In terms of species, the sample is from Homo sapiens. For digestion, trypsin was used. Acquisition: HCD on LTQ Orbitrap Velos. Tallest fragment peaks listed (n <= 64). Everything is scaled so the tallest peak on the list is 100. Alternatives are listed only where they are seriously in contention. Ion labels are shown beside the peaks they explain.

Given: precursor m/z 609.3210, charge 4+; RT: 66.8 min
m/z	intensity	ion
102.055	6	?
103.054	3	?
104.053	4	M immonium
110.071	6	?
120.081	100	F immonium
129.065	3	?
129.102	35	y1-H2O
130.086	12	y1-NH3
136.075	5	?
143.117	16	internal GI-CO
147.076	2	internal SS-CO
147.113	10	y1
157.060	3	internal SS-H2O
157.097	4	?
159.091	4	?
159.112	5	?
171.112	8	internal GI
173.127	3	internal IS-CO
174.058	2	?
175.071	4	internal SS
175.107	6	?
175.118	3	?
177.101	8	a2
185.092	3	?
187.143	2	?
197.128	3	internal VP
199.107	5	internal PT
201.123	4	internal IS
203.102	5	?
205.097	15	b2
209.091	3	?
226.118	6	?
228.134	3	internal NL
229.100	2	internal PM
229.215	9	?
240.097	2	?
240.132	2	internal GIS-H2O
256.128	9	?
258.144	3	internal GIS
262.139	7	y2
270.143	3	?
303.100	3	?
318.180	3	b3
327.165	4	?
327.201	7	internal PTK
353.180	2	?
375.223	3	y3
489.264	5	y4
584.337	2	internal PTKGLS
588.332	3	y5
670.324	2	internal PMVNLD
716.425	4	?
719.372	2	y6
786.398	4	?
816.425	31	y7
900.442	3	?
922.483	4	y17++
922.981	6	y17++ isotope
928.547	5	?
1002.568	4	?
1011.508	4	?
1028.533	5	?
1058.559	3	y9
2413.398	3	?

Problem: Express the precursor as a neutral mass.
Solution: 2433.255 Da, where the mass equals 4 times (m/z − 1.00728).

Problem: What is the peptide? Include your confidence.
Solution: FGISSVPTKGLSSDNKPMVNLDK
Match probability: 0.99

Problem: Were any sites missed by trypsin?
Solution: The missed-cleavage count is 1, with no cut after K9.

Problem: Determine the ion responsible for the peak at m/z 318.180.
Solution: The signal at m/z 318.180 corresponds to b3, namely the first 3 residues (FGI), charge 1+.

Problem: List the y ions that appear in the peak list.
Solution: y1, y2, y3, y4, y5, y6, y7, y9 and y17.